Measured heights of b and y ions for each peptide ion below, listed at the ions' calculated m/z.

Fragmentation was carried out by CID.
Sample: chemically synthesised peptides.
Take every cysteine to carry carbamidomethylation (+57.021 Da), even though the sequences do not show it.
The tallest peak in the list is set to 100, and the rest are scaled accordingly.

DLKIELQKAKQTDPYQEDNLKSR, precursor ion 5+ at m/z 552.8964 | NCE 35
168.448	1	y4+++
175.119	1	y1
179.110	1	b3++
195.627	1	y3++
206.462	1	y5+++
229.118	2	b2
235.652	1	b4++
252.169	1	y4++
262.151	4	y2
323.531	1	b8+++
330.505	1	y8+++
356.716	2	b6++
357.213	1	b3
366.704	4	y6++
390.246	7	y3
420.745	1	b7++
432.594	2	b11+++
455.553	2	y11+++
470.297	1	b4
484.792	4	b8++
489.235	1	y12+++
503.330	4	y4
520.311	3	b9++
574.620	2	y14+++
576.786	11	y9++
584.358	4	b10++
598.299	6	y15+++
599.340	10	b5
617.373	12	y5
625.312	100	y10++
634.011	72	b16+++
640.997	12	y16+++
648.388	2	b11++
677.025	7	b17+++
682.826	3	y11++
683.684	5	y17+++
698.912	4	b12++
712.424	5	b6
715.367	9	b18+++
721.378	3	y18+++
732.400	4	y6
733.350	5	y12++
753.381	3	b19+++
756.425	25	b13++
764.392	5	y19+++
797.379	1	y13++
804.951	1	b14++
840.483	2	b7
861.426	5	y14++
861.442	5	y7
882.480	1	y22+++
886.483	2	b15++
896.945	1	y15++
950.512	1	b16++
960.992	1	y16++
968.578	1	b8
989.501	4	y8
1015.034	1	b17++
1039.615	1	b9
1072.547	1	b18++
1129.569	1	b19++
1152.564	1	y9
1167.710	1	b10
1202.627	1	y20++
1249.617	1	y10
1266.674	1	y21++
1293.674	1	b22++
1295.768	1	b11
1364.644	1	y11
1511.843	1	b13

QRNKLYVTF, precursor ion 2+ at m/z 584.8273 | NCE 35
166.086	3	y1
264.156	1	b4++
267.134	53	y2
285.167	5	b2
320.698	3	b5++
366.202	5	y3
399.210	4	b3
402.230	8	b6++
442.747	100	y7++
451.764	56	b7++
502.288	86	b8++
520.798	3	y8++
527.305	19	b4
529.266	6	y4
640.389	30	b5
642.350	3	y5
770.445	3	y6
803.452	44	b6
884.488	9	y7
902.521	77	b7
1003.568	6	b8
1040.589	1	y8

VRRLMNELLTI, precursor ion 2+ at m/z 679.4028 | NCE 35
233.150	10	y2
256.177	2	b2
346.234	1	y3
385.726	11	b6++
412.278	6	b3
450.248	100	b7++
506.790	44	b8++
525.362	3	b4
563.332	80	b9++
588.360	1	y5
613.856	65	b10++
629.869	6	y10++
656.402	11	b5
702.403	1	y6
770.445	4	b6
833.444	1	y7
899.488	4	b7
946.528	1	y8
1012.572	3	b8
1102.629	7	y9
1125.656	5	b9
1226.704	1	b10
1258.730	1	y10